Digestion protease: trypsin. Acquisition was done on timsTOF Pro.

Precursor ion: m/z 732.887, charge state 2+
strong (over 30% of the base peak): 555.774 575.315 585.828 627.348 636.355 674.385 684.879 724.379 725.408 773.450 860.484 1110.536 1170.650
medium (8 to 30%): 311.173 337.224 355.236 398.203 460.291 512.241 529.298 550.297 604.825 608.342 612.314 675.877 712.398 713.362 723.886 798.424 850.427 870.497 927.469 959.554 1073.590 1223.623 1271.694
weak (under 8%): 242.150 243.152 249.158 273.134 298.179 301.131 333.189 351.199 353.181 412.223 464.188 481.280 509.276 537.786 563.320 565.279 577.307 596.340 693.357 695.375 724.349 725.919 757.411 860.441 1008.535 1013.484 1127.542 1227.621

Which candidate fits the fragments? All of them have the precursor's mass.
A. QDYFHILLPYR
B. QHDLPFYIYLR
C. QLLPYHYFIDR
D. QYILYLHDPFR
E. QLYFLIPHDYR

The answer is QLLPYHYFIDR, option C. Series b and y, matched ions: 0 for A, 0 for B, 10 for C, 0 for D and 3 for E.

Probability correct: 0.99
Annotation:
242.150,b2
337.224,b3-18
355.236,b3
550.297,y4
555.774,y8^2
612.314,y9^2
713.362,y5
723.886,parent-18^2
724.379,parent-17^2
850.427,y6
1013.484,y7
1110.536,y8
1223.623,y9